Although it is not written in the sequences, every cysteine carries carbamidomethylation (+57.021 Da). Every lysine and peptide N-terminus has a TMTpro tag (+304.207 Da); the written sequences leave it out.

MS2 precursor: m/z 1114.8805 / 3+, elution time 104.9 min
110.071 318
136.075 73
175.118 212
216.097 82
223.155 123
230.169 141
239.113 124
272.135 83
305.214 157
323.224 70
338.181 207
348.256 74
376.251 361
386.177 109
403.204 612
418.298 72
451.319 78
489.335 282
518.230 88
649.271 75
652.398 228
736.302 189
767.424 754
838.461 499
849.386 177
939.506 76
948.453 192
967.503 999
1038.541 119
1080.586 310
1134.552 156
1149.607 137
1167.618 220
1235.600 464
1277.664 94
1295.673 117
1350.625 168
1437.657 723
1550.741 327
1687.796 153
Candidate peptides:
#1 ALYDAELSQMQTHISDTSVVLSMDNNR | 0.99
PTMs: only the fixed ones | Explained intensity: 94% | Backbone bonds with an ion: 22 of 26 | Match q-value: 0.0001 | Neutral mass: 3341.620 Da | Order taken from the database: M10-T12, S18-V19
Annotation:
  175.12 y1 +R
  403.20 y3 +NN
  518.23 y4 +D
  649.27 y5 +M
  736.30 y6 +S
  849.39 y7 +L
  948.45 y8 +V
  1134.55 y10 +SV
  1235.60 y11 +T
  1350.63 y12 +D
  1437.66 y13 +S
  1550.74 y14 +I
  1687.80 y15 +H
  376.25 b1 +A
  489.34 b2 +L
  652.40 b3 +Y
  767.42 b4 +D
  838.46 b5 +A
  967.50 b6 +E
  1080.59 b7 +L
  1167.62 b8 +S
  1295.67 b9 +Q
  272.14 y2-NH3
  386.18 y3-NH3
  1149.61 b8-H2O
  1277.66 b9-H2O
  348.26 a1
  939.51 a6
  216.10 int SQ
  239.11 int TH
  338.18 int HIS
  110.07 immonium H
  136.08 immonium Y
  305.21 cleaved tag

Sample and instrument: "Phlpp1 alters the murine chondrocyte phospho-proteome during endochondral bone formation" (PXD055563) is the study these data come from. The analysed material came from Mus musculus. The sample: material: chondrocytes; extract: total protein (unenriched); fraction: 12. The peptides result from digestion with trypsin. Instrument of acquisition: Orbitrap Fusion Lumos.